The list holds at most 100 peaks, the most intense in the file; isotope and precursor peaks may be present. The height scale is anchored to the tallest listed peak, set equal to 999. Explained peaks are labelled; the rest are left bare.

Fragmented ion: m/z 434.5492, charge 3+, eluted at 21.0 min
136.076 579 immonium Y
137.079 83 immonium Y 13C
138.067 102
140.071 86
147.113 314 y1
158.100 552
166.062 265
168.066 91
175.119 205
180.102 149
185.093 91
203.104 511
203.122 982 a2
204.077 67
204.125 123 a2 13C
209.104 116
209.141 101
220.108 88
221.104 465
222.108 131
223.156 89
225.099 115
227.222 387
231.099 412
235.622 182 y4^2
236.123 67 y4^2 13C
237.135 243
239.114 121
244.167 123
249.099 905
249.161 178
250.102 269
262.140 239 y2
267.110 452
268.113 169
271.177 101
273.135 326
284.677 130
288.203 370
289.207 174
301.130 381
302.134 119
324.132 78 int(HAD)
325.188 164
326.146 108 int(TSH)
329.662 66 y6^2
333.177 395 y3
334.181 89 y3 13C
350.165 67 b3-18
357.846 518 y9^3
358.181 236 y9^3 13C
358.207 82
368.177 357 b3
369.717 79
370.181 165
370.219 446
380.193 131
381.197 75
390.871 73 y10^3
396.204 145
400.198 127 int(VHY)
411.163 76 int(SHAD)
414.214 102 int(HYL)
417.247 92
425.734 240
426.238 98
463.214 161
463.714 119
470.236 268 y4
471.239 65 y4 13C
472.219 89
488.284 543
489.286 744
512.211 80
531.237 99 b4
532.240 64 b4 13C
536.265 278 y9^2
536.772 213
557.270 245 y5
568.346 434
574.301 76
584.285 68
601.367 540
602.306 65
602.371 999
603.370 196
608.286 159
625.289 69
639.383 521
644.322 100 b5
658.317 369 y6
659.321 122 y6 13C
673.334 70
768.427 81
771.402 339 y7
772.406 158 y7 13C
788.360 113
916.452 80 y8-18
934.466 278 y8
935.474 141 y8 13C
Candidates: {"MVHYLTSHADK": "99%"}
Elemental formula: C57H88N16O17S | Calculated monoisotopic mass: 1300.6234 Da | Cleavages seen: 10 of 10
Probably co-isolated: EHIAELR, 2+, precursor 434.24. Ions: y1 175.12, b2 267.11, y2 288.20, b3 380.19, y3 417.25, y4 488.28, y5 601.37

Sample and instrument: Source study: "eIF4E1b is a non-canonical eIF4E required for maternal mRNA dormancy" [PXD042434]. Biological source: Danio rerio. Enzyme used for proteolysis: trypsin. The method of fragmentation was HCD.